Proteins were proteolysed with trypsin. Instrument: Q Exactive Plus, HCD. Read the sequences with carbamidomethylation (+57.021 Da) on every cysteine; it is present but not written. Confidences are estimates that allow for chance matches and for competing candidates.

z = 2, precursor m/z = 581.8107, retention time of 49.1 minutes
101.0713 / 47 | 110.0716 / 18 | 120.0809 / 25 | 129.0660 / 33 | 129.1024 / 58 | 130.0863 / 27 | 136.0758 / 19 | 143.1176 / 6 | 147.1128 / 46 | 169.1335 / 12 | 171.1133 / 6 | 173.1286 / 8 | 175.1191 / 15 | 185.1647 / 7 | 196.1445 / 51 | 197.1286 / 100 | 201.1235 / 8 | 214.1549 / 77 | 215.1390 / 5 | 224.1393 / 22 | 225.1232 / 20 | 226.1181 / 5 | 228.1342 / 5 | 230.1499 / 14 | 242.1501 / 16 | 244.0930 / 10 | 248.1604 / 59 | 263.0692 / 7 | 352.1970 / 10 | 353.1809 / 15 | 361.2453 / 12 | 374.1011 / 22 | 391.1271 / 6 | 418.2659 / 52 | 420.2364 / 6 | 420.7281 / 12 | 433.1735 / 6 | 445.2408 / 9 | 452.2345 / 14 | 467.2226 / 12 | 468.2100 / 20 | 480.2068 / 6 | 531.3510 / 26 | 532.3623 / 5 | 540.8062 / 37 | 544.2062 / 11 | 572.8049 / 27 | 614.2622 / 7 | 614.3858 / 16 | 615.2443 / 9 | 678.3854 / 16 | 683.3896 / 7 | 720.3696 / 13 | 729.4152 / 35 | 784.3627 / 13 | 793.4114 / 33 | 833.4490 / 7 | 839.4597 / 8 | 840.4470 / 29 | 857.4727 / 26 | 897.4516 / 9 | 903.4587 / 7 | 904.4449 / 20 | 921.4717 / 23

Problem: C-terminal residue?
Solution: That is lysine (K).

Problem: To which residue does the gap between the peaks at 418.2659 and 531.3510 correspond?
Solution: A gap of 113.0851 fits leucine or isoleucine (L/I), residue mass 113.0841.

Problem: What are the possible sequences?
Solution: QIQDM(ox)LGLTK
Assignment confidence: confident, 99%

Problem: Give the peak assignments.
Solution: {"101.0713": "a1", "129.1024": "y1-H2O", "130.0863": "y1-NH3", "143.1176": "internal-LG-CO", "147.1128": "y1", "171.1133": "internal-LG", "197.1286": "internal-LT-H2O", "214.1549": "a2", "215.1390": "internal-LT", "224.1393": "b2-H2O", "225.1232": "b2-NH3", "230.1499": "y2-H2O", "242.1501": "b2", "244.0930": "internal-QD", "248.1604": "y2", "263.0692": "internal-DM(ox)", "352.1970": "b3-H2O", "353.1809": "b3-NH3", "361.2453": "y3", "391.1271": "internal-QDM(ox)", "418.2659": "y4", "433.1735": "internal-DM(ox)LG", "452.2345": "y8-H2O^2", "467.2226": "b4-H2O", "468.2100": "b4-NH3", "531.3510": "y5", "572.8049": "precursor-H2O^2", "614.2622": "b5-H2O", "614.3858": "y6-CH4SO", "615.2443": "b5-NH3", "678.3854": "y6", "729.4152": "y7-CH4SO", "784.3627": "b7-H2O", "793.4114": "y7", "857.4727": "y8-CH4SO", "897.4516": "b8-H2O", "903.4587": "y8-H2O", "904.4449": "y8-NH3", "921.4717": "y8"}

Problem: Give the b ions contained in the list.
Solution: b2.